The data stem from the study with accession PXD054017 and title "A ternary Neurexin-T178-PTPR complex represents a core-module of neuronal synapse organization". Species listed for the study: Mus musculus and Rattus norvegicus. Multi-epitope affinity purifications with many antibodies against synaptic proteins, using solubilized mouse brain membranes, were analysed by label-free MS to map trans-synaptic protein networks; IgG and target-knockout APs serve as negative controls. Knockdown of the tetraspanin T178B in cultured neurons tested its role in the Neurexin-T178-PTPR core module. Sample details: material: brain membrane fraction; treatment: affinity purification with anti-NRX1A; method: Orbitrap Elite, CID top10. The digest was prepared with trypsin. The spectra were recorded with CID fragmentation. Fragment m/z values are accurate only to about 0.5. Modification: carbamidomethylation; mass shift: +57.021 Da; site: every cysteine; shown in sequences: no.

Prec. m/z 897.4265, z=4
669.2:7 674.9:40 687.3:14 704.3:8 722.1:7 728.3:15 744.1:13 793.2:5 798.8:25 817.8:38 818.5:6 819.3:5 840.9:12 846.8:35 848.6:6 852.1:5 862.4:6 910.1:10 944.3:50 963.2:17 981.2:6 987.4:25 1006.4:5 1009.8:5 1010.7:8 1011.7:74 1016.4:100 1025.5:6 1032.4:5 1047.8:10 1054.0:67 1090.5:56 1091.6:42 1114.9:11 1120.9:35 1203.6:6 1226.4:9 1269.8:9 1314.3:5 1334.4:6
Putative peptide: LNSLLSEYESGPDCPPQNVHYRPINVNSSDGK (99%)
Mods: only the fixed ones
Elemental formula: C153H236N44O54S
Theoretical neutral mass: 3585.6794 Da
Bond coverage: 13 of 31
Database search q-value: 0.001
Protein match: Pleckstrin homology domain containing, family A member 5 (Plekha5, E9Q6H8)
Position in protein: 353-384
Taxon: Mus musculus
Precursor neutral mass: 3585.677 Da
Residues whose order the peaks leave open: L1-N2, S3-L4, E7-Y8, P12-D13, P16-V19, H20-S29, D30-K32
Matched peaks:
y13^2 744.1
y17^2 963.2
y18^2 +P 1011.7
y18^3 674.9
y19^3 +C 728.3
y21^3 +PD 798.8
y22^2 +G 1226.4
y22^3 817.8
y23^2 +S 1269.8
y23^3 846.8
y24^2 +E 1334.4
y26^3 +EY 987.4
y27^3 +S 1016.4
y28^3 +L 1054.0
y30^3 +SL 1120.9
b29^3 1090.5
y23-H2O^3 840.9
b17^2 or y25^3 944.3